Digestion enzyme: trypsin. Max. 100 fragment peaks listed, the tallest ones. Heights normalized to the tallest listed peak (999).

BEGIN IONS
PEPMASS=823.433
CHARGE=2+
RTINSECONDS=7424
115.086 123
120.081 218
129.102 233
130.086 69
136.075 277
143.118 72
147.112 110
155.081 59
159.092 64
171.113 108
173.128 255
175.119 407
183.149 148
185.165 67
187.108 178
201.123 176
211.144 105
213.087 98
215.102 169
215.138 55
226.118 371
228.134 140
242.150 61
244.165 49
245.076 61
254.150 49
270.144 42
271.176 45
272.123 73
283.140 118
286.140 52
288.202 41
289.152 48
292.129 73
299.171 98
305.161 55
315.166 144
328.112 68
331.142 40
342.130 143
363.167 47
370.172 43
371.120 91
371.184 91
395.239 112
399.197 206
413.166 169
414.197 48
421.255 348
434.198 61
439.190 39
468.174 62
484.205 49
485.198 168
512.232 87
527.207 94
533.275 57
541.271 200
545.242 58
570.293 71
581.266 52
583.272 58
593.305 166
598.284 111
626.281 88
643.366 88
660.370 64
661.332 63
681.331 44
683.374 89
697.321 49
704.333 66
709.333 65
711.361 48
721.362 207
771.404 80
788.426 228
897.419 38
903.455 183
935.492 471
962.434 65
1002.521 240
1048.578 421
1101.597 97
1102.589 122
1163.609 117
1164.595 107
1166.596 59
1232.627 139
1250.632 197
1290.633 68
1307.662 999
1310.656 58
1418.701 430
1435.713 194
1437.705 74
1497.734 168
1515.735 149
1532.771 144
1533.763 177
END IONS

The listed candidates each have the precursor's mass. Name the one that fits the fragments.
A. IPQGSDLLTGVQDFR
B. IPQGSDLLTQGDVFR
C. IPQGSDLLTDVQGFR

It's B: IPQGSDLLTQGDVFR.

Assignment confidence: 0.99
Marked peaks:
  120.08 F immonium
  175.12 y(1)
  183.15 a(2)
  187.11 int(DV-CO)
  211.14 b(2)
  215.10 int(DV)
  215.14 int(LT)
  226.12 int(PQ)
  272.12 int(GDV)
  283.14 int(PQG)
  305.16 y(2)-NH3
  370.17 int(PQGS)
  421.26 y(3)
  485.20 int(PQGSD)
  593.31 y(5)
  598.28 b(6)
  683.37 a(7)
  704.33 y(6)-NH3
  711.36 b(7)
  721.36 y(6)
  935.49 y(8)
  1048.58 y(9)
  1163.61 y(10)
  1232.63 y(11)-H2O
  1250.63 y(11)
  1290.63 y(12)-NH3
  1307.66 y(12)
  1418.70 y(13)-NH3
  1435.71 y(13)
  1515.74 y(14)-NH3
  1532.77 y(14)
  1533.76 y(14) 13C